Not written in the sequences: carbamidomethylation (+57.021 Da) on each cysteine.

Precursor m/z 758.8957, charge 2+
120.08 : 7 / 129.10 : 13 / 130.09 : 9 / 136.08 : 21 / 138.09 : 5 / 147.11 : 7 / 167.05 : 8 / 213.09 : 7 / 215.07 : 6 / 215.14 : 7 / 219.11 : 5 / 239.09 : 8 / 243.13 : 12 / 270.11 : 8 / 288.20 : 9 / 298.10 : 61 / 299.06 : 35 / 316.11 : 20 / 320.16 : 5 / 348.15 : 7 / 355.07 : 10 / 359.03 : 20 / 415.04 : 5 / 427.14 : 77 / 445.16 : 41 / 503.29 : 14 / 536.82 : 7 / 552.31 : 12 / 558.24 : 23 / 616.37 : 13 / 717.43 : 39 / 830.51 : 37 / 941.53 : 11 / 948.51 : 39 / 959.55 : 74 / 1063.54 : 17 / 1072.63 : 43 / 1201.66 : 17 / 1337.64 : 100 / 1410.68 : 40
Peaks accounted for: 147.11 (y1), 503.29 (y4), 616.37 (y5), 717.43 (y6), 830.51 (y7), 959.55 (y8), 1072.63 (y9), 536.82 (y9 2+), 1201.66 (y10), 215.07 (b2), 316.11 (b3), 445.16 (b4), 558.24 (b5), 129.10 (y1-H2O), 130.09 (y1-NH3), 941.53 (y8-H2O), 298.10 (b3-H2O), 427.14 (b4-H2O), 215.14 (IT internal), 243.13 (EI internal)
Top hit: (+27.99)-DATEIEITLNNKK
Assignment confidence: 85%
Competing matches: nothing close
Formula: C64H109N17O25
Calculated mass: 1515.7781 Da
Share of listed intensity explained: 59%
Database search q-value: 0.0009
Protein: Do/DeqQ family serine protease (SAMN05444388_102658, A0A1M5JSQ4)
Protein positions: 125-137
Organism: Flavobacterium johnsoniae
Order not fixed by the main ion series: D1-A2, N10-K12

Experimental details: The sample comes from Flavobacterium johnsoniae. Sample conditions: strain: CJ1827 (streptomycin-resistant derivative of ATCC 17061); material: cell lysate; medium: Casitone Yeast Extract (CYE); extract: anti-GFP co-immunoprecipitation after DSSO cross-linking. Cleaved with trypsin. Spectrometer: Q Exactive Plus. Peaks come from MaxQuant's processed lists, in which most multiply charged fragments are given as 1+.